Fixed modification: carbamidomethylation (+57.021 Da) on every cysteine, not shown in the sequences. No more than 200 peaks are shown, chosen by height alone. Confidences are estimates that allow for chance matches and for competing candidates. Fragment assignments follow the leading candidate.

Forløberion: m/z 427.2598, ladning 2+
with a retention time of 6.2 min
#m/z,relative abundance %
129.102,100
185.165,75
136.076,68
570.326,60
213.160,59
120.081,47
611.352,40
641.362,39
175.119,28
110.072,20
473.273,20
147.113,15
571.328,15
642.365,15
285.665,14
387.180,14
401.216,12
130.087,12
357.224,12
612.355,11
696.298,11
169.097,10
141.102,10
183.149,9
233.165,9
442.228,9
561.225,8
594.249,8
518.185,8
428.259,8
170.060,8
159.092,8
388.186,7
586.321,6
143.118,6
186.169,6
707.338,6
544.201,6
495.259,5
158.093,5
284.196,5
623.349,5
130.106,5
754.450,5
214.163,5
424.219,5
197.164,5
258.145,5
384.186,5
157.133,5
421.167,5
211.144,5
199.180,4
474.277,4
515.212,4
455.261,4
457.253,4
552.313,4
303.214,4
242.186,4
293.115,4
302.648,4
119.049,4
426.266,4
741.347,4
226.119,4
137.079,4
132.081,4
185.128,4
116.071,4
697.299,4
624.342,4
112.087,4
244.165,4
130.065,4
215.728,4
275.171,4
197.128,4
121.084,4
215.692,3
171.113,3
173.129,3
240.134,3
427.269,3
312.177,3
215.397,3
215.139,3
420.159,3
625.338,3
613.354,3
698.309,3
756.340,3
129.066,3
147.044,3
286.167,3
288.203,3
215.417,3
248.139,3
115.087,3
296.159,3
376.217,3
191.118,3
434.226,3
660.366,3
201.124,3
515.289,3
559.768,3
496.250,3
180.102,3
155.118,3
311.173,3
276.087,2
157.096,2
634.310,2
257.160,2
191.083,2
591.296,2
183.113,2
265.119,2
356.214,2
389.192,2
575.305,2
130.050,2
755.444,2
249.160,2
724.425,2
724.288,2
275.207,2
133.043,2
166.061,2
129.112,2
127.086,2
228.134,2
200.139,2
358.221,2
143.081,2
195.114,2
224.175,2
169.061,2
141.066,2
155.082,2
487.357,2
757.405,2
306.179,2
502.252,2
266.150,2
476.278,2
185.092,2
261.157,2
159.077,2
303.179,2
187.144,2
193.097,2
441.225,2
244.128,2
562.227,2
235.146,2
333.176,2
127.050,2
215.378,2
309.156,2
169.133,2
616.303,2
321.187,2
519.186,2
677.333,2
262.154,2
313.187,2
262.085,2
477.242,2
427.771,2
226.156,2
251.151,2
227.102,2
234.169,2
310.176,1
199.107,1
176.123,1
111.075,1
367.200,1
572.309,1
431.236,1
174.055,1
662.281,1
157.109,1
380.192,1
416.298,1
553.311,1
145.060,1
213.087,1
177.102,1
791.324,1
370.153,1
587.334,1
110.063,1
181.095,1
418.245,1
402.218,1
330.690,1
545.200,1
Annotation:
147.113  y1
275.171  y2
376.217  y3
473.273  y4
570.326  y5
285.665  y5^2+
641.362  y6
321.187  y6^2+
754.450  y7
213.160  b2
284.196  b3
129.102  y1-H2O
130.087  y1-NH3
257.160  y2-H2O
258.145  y2-NH3
455.261  y4-H2O
228.134  y4-H2O^2+
552.313  y5-H2O
623.349  y6-H2O
624.342  y6-NH3
312.177  y6-H2O^2+
185.165  a2
266.150  int APP
296.159  int PPT
367.200  int APPT
424.219  int PPTQ
186.169  a2 isotope
214.163  b2 isotope
286.167  y5^2+ isotope
474.277  y4 isotope
571.328  y5 isotope
642.365  y6 isotope
First choice: VLAPPTQK
Reliability: very high
Lower-ranked matches: none
PTMs: none
Chemical formula: C39H68N10O11
Error: -2.2 ppm
Matched intensity: 40%
Bond coverage: 7 of 7
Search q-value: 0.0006
Source protein: PsbP C-terminal domain-containing protein (LOC100840391, A0A0Q3SFS4)
Stretches of unproven order: none

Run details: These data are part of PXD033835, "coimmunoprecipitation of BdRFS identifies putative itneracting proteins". Organism of origin: Brachypodium distachyon. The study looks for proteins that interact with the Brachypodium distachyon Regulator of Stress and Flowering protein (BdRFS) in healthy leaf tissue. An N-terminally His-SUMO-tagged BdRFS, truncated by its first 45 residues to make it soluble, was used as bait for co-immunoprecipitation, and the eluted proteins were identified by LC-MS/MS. Protease: trypsin. The instrument was Q Exactive HF, and the fragmentation method was HCD.